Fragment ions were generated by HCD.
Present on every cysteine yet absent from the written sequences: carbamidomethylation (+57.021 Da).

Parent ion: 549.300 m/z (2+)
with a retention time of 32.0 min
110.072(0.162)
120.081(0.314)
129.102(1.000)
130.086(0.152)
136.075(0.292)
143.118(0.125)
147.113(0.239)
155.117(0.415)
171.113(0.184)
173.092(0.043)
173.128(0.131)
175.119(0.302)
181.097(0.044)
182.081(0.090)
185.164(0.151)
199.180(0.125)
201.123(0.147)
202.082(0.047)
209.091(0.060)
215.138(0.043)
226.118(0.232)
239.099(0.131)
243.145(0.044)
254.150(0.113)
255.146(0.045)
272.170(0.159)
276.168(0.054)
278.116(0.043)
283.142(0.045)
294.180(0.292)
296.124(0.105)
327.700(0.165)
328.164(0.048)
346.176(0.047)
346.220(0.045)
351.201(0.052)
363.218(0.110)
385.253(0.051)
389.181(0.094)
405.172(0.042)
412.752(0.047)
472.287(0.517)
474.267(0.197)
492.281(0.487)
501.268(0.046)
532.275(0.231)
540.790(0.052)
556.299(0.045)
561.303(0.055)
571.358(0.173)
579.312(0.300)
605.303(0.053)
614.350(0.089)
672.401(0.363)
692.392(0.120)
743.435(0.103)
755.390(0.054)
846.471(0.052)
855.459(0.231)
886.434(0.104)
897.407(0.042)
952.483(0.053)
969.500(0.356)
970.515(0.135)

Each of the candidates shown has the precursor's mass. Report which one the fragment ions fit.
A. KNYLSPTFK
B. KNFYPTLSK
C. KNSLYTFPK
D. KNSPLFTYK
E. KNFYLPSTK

A, sequence KNYLSPTFK. Matches among the b and y ions: 8 for A, 4 for B, 5 for C, 4 for D and 4 for E.

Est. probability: 99%
Peak labels:
  120.081 imm. F
  129.102 y1-H2O
  130.086 y1-NH3
  136.075 imm. Y
  147.113 y1
  226.118 b2-NH3
  243.145 b2
  276.168 y2-H2O
  294.180 y2
  328.164 int. PTF-H2O
  346.176 int. PTF
  389.181 b3-NH3
  474.267 y4-H2O
  492.281 y4
  540.790 precursor-NH3++
  561.303 y5-H2O
  579.312 y5
  692.392 y6
  855.459 y7
  952.483 y8-NH3
  969.500 y8